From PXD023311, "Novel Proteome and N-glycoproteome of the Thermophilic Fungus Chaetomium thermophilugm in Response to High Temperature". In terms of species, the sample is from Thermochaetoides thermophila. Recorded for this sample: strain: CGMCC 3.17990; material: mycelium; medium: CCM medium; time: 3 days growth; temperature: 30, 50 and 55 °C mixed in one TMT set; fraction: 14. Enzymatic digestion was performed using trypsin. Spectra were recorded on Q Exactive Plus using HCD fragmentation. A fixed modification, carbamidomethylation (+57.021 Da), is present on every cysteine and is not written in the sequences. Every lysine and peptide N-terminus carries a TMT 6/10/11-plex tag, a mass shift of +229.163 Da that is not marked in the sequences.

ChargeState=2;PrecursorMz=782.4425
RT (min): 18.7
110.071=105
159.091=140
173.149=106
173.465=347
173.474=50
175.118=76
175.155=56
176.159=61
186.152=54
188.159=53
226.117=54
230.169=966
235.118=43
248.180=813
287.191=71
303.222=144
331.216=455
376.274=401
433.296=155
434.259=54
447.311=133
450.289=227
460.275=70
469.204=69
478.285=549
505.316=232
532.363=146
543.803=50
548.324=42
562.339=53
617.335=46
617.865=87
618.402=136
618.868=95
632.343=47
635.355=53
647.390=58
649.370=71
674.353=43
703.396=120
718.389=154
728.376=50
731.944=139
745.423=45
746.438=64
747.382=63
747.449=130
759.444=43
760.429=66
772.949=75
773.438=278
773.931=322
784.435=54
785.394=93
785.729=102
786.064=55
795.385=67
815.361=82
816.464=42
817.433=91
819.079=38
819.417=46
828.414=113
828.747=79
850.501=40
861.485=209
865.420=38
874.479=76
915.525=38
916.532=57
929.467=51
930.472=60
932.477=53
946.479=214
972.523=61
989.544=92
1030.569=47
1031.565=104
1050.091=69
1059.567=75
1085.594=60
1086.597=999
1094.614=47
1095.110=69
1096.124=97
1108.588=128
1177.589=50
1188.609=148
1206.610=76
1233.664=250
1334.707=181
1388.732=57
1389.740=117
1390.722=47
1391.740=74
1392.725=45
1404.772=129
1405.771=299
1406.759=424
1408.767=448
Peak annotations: y1 (376.274), y2 (505.316), y3 (618.402), y4 (747.449), y5 (861.485), y6 (989.544), y7 (1086.597), y7 2+ (543.803), y8 (1233.664), y8 2+ (617.335), b1 (331.216), b2 (478.285), b4 (703.396), b5 (817.433), b6 (946.479), b7 (1059.567), b8 (1188.609), y6-NH3 (972.523), b2-H2O (460.275), a1 (303.222), a2 (450.289), a7 (1031.565), precursor-H2O 2+ (773.438), precursor-NH3 2+ (773.931), internal PQNE (469.204), whole tag (230.169)
First choice: TFPQNEIEK (0.99)
Modifications: only the fixed ones; Monoisotopic mass: 1562.8710 Da; Explained intensity: 46%; Backbone bonds with an ion: 8 of 8; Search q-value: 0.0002; Protein match: Acyl-CoA desaturase (CTHT_0029500, G0S862)